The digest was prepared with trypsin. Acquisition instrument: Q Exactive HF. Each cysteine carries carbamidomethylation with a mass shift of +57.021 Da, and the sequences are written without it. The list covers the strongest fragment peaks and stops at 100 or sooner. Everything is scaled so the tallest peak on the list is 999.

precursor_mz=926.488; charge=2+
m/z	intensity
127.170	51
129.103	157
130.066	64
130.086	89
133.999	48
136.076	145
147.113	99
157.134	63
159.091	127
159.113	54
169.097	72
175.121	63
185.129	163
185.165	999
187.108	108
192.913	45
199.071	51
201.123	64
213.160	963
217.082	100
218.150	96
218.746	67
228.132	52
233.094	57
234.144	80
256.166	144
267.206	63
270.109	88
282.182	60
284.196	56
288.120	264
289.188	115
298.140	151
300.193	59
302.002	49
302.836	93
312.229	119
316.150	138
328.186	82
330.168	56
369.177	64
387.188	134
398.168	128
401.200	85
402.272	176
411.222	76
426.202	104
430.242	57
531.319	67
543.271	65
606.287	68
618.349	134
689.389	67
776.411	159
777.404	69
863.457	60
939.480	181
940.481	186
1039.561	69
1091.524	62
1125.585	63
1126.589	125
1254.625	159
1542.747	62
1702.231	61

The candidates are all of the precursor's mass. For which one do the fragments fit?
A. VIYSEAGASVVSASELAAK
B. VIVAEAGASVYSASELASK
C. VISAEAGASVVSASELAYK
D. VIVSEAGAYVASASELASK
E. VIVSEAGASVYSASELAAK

E (VIVSEAGASVYSASELAAK). The b and y ions that match come to 9 for A, 4 for B, 3 for C, 6 for D and 12 for E.

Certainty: 0.99
Matched peaks:
| m/z | ion |
|---|---|
| 129.103 | y1-H2O |
| 130.086 | y1-NH3 |
| 136.076 | immonium Y |
| 147.113 | y1 |
| 157.134 | internal LA-CO |
| 159.113 | internal VS-CO |
| 169.097 | internal VS-H2O |
| 185.129 | internal LA |
| 185.165 | a2 |
| 187.108 | internal VS |
| 199.071 | internal SE-H2O |
| 201.123 | y2-NH3 |
| 213.160 | b2 |
| 217.082 | internal SE |
| 218.150 | y2 |
| 256.166 | internal LAA |
| 270.109 | internal SEA-H2O |
| 282.182 | internal IVS-H2O |
| 288.120 | internal SEA |
| 289.188 | y3 |
| 298.140 | internal VSE-H2O |
| 300.193 | internal IVS |
| 312.229 | b3 |
| 316.150 | internal VSE |
| 330.168 | internal SEL |
| 387.188 | internal VSEA |
| 402.272 | y4 |
| 531.319 | y5 |
| 618.349 | y6 |
| 689.389 | y7 |
| 776.411 | y8 |
| 939.480 | y9 |
| 940.481 | y9 isotope |
| 1125.585 | y11 |